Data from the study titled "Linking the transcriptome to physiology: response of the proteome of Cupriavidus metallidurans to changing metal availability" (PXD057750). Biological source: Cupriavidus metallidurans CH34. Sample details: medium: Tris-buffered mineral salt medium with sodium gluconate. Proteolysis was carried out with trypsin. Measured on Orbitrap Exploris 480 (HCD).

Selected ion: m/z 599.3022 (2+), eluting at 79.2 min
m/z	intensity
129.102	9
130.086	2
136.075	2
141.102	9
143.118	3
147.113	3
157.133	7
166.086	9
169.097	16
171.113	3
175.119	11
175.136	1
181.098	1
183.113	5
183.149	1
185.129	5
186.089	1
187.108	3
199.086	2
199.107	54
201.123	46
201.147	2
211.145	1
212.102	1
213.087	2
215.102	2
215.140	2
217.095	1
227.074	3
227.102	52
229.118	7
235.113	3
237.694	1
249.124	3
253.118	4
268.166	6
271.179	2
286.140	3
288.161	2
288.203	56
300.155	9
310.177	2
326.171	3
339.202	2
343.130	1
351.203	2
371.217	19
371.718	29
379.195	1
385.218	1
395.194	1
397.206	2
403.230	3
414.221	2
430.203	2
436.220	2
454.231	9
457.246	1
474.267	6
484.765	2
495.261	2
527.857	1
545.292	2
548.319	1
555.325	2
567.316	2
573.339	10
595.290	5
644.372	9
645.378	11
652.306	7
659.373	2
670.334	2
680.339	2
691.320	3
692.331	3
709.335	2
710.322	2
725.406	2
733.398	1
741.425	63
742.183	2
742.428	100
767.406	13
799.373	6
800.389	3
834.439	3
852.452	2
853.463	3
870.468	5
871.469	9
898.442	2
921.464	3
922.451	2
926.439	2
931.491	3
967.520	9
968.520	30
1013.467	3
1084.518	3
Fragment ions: y1 = 147.113 | y2 = 310.177 | y5 = 595.290 | y6 = 652.306 | y7 = 799.373 | y8 = 898.442 | y9 = 1013.467 | y10 = 1084.518 | b2 = 185.129 | b3 = 300.155 | y1-H2O = 129.102 | y1-NH3 = 130.086 | a2 = 157.133 | Imm-Y = 136.075
Suggested sequence: IADVFGPGMYK
How sure: 90%
Alternative assignments: none
Chemical formula: C56H84N12O15S | Mass error: -0.1 ppm | Share of listed intensity explained: 8% | Backbone bonds with an ion: 8 of 10 | Neutral mass: 1196.590 Da
Further peaks fit a co-eluting peptide: DLPEPAVADLR, 2+, precursor 598.32. Ions: y1 = 175.119 | b2 = 229.118 | y2 = 288.203 | b3 = 326.171 | y3 = 403.230 | y4 = 474.267 | y6 = 644.372 | y7 = 741.425 | y8 = 870.468 | y9 = 967.520